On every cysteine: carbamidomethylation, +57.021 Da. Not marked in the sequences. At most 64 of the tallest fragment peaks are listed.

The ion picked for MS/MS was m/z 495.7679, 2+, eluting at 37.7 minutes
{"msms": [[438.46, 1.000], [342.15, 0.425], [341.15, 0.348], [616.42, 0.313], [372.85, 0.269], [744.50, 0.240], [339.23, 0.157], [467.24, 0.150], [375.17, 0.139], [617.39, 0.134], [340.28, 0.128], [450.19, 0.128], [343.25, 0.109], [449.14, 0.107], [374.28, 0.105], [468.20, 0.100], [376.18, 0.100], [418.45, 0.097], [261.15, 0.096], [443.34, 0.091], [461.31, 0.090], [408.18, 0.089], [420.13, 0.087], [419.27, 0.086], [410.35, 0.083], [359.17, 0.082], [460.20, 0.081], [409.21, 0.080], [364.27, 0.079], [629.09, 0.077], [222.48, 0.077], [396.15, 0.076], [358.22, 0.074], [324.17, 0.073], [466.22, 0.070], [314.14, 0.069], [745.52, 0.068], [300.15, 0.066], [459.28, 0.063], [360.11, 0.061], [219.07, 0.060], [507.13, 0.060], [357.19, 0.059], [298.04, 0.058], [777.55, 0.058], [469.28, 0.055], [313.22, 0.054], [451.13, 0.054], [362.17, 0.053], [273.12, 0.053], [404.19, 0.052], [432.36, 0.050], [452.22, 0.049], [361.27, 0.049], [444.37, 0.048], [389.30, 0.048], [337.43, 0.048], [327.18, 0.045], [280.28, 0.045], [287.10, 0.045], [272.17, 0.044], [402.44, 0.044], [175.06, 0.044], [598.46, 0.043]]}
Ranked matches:
#1 DMKELLGGK (0.99)
Monoisotopic mass: 989.5216 Da
Precursor error: -0.3 ppm
Intensity explained: 34%
Organism: Trypanosoma cruzi
Annotation:
ion	m/z
y8++	438.46
y6	616.42
y7++	372.85
y7	744.50
b3	375.17
y4	374.28
y3	261.15
b3-NH3	358.22
y7 isotope	745.52
a2	219.07
y6-H2O	598.46

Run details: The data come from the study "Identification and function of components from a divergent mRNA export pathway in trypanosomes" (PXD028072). Derived from Trypanosoma cruzi Dm28c. The sample: strain: Dm28c; treatment: pull-down bait TceIF4AIII. The protease used was trypsin. Spectra were acquired on LTQ Orbitrap XL ETD. Fragment m/z values are accurate only to about 0.5.